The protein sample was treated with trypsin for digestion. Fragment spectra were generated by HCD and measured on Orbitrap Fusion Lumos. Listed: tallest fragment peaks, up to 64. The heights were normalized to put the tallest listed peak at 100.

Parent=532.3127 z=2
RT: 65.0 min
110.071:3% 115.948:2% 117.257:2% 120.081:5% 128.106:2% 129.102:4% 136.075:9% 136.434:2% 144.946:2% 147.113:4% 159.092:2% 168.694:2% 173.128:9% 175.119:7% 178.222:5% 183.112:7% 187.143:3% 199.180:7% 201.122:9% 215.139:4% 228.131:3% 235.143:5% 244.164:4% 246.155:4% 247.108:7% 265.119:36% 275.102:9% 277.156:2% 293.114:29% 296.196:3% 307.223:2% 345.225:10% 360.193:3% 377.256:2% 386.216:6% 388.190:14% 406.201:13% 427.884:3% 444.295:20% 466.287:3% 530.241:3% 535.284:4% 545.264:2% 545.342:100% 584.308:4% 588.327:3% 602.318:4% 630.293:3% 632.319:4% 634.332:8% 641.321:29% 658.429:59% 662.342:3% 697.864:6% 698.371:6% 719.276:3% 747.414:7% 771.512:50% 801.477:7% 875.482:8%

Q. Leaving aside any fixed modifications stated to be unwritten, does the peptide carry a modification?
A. No reportable modification.

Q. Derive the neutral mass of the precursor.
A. Take the m/z, subtract 1.00728, multiply what remains by 2, and you get 1062.611 Da.

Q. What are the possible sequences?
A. EYLITVVAR, probability 99%

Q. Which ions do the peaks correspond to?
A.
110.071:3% [?] 115.948:2% [?] 117.257:2% [?] 120.081:5% [?] 128.106:2% [?] 129.102:4% [?] 136.075:9% [imm. Y] 136.434:2% [?] 144.946:2% [?] 147.113:4% [?] 159.092:2% [?] 168.694:2% [?] 173.128:9% [int(TV-CO)] 175.119:7% [y1] 178.222:5% [?] 183.112:7% [int(TV-H2O)] 187.143:3% [int(IT-CO)] 199.180:7% [?] 201.122:9% [int(TV)] 215.139:4% [int(IT)] 228.131:3% [?] 235.143:5% [?] 244.164:4% [?] 246.155:4% [y2] 247.108:7% [?] 265.119:36% [a2] 275.102:9% [b2-H2O] 277.156:2% [int(YL)] 293.114:29% [b2] 296.196:3% [?] 307.223:2% [?] 345.225:10% [y3] 360.193:3% [?] 377.256:2% [y7-H2O^2+] 386.216:6% [?] 388.190:14% [b3-H2O] 406.201:13% [b3] 427.884:3% [?] 444.295:20% [y4] 466.287:3% [?] 530.241:3% [?] 535.284:4% [?] 545.264:2% [?] 545.342:100% [y5] 584.308:4% [?] 588.327:3% [?] 602.318:4% [b5-H2O] 630.293:3% [?] 632.319:4% [?] 634.332:8% [?] 641.321:29% [?] 658.429:59% [y6] 662.342:3% [?] 697.864:6% [?] 698.371:6% [?] 719.276:3% [?] 747.414:7% [?] 771.512:50% [y7] 801.477:7% [?] 875.482:8% [?]